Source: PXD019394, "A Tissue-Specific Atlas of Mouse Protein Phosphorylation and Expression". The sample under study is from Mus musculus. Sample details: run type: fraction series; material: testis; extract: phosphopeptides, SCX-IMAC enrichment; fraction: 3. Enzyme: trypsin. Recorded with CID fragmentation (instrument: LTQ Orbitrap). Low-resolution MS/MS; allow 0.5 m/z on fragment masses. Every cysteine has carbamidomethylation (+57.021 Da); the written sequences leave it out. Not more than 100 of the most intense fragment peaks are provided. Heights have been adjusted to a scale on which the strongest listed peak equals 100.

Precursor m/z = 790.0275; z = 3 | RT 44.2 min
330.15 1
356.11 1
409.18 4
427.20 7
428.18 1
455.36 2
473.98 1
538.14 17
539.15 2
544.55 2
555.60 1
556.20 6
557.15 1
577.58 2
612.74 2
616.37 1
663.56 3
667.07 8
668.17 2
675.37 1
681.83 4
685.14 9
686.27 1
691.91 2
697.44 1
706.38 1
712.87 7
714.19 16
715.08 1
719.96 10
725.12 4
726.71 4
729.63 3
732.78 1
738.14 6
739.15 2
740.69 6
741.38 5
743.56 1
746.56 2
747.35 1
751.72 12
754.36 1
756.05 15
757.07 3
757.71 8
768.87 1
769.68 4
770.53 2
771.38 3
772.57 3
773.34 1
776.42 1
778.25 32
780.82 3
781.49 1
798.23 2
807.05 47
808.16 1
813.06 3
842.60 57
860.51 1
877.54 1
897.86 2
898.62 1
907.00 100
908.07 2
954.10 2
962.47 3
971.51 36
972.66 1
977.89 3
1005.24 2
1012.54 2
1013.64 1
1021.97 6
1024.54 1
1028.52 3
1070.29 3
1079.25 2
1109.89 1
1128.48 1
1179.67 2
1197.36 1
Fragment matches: 907.00 is y18^2+, 842.60 is y17^2+, 807.05 is y16^2+, 971.51 is y19^2+, 778.25 is y15^2+, 538.14 is b5-H2O, 714.19 is y21-H2O^3+, 756.05 is b7, 719.96 is y21^3+, 685.14 is b6, 712.87 is y14^2+, 427.20 is b4, 556.20 is b5, 738.14 is b7-H2O, 1021.97 is y20^2+, 757.07 is b7 iso1, 612.74 is y12^2+, 739.15 is b7-H2O iso1, 539.15 is b5-H2O iso1, 428.18 is b4 iso1, 557.15 is b5 iso1, 686.27 is b6 iso1
Candidates, best first:
* (pyro)-QVDTEEAGMVTAATASNVKAS(ph)PK (likely, 75%)
* (pyro)-QVDTEEAGMVTAATAS(ph)NVKASPK (unlikely, 15%)
* (pyro)-QVDTEEAGMVTAAT(ph)ASNVKASPK (unlikely, 10%)
These differ only in where the modification sits.
Species: Mus musculus; Neutral mass: 2367.061 Da